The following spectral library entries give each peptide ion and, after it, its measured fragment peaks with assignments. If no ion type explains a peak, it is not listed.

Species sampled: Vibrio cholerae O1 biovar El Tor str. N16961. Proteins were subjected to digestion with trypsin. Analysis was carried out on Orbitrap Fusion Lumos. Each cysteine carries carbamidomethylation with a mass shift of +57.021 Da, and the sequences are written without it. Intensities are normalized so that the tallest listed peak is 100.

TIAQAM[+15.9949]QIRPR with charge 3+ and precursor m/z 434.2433
101.071 7 Q immonium
175.119 6 y1
187.144 94 a2
197.128 1 b2-H2O
200.103 9 int(AQ)
215.139 12 b2
255.146 1 y2-NH3
271.139 3 int(AQA)
272.171 6 y2
376.730 2 y6-CH4SO 2+
408.728 1 y6 2+
411.247 3 y3-NH3
412.250 9 y7-CH4SO 2+
444.249 7 y7 2+
476.278 12 y8-CH4SO 2+
499.769 3 y8-NH3 2+
508.276 6 y8 2+
511.797 100 y9-CH4SO 2+
524.331 2 y4-NH3
535.286 2 y9-NH3 2+
543.796 46 y9 2+
600.333 2 y10 2+
652.388 2 y5-NH3
823.494 3 y7-CH4SO
870.462 3 y7-NH3
Match confidence: near certain, 99%

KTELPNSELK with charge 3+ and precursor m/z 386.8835
129.103 100 y1-H2O
130.087 21 y1-NH3
147.113 35 y1
260.197 17 y2
335.672 9 y6-NH3 2+
344.182 9 y6 2+
359.195 23 b3
472.280 37 b4
476.266 19 y4
573.289 15 y5-NH3
590.316 13 y5
670.342 11 y6-NH3
Match confidence: near certain, 99%